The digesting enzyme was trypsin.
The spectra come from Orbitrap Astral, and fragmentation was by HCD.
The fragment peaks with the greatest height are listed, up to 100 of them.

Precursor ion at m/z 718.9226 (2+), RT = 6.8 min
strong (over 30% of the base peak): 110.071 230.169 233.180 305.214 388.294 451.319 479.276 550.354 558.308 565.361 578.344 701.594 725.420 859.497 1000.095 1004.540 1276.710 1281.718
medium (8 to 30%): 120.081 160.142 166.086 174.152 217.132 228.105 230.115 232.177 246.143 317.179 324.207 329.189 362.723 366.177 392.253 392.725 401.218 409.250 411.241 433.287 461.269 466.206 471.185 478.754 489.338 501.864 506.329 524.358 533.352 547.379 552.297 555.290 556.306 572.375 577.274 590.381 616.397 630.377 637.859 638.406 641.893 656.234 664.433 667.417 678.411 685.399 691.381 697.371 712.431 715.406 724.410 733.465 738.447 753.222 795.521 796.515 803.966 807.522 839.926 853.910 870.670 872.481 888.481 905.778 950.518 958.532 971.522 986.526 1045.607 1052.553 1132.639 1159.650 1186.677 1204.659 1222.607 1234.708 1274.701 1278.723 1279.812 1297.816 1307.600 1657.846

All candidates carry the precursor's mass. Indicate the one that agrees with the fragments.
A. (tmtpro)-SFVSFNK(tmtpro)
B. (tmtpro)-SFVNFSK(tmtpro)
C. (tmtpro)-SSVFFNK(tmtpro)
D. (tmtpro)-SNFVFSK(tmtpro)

Option C: (tmtpro)-SSVFFNK(tmtpro). The counts of b and y ions that match are 8 for A, 4 for B, 10 for C and 4 for D.

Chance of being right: 99%
What each peak is:
120.081 → immonium F
305.214 → intact tag
451.319 → y1
461.269 → b2-18
479.276 → b2
550.354 → a3
565.361 → y2
578.344 → b3
712.431 → y3
725.420 → b4
859.497 → y4
872.481 → b5
958.532 → a6
986.526 → b6
1045.607 → y6